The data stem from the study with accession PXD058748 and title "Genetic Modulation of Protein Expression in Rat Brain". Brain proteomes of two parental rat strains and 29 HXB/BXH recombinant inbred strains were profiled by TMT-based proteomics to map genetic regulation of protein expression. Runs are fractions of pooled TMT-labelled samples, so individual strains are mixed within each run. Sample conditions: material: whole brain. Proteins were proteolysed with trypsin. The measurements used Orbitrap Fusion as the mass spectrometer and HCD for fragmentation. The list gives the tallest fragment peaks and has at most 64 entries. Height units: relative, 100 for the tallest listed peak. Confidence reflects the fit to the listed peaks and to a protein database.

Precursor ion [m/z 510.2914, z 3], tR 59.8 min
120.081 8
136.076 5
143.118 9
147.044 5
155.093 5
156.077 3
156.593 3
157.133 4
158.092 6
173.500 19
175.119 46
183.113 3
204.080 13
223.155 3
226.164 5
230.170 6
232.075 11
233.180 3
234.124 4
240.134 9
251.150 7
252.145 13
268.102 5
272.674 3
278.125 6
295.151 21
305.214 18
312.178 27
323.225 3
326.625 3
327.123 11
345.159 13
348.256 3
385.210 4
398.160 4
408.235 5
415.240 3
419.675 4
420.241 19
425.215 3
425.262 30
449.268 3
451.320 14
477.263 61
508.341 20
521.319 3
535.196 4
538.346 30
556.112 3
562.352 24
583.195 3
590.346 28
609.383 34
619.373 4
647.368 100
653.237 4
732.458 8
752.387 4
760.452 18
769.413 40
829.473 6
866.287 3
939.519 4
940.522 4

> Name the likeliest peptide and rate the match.
1. [TMTpro]-DGLGLC[Carbamidomethyl]ALIHR | 99%

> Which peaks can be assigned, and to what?
156.593  y2++
158.092  y1-NH3
175.119  y1
204.080  C[Carbamidomethyl]A-CO internal
223.155  IH-CO internal
232.075  C[Carbamidomethyl]A internal
251.150  IH internal
295.151  y2-NH3
305.214  intact tag
312.178  y2
345.159  LC[Carbamidomethyl]A internal
385.210  y6++
408.235  y3-NH3
420.241  b1
425.262  y3
449.268  a2
477.263  b2
521.319  y4-NH3
538.346  y4
562.352  a3
590.346  b3
609.383  y5
619.373  a4
647.368  b4
732.458  a5
752.387  y6-NH3
760.452  b5
769.413  y6
939.519  y8
940.522  y8 13C

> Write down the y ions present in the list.
y1, y2, y3, y4, y5, y6 and y8.

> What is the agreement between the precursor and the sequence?
The calculated m/z equals 510.2912; accordingly, the error equals +0.5 ppm.

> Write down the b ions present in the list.
b1, b2, b3, b4 and b5.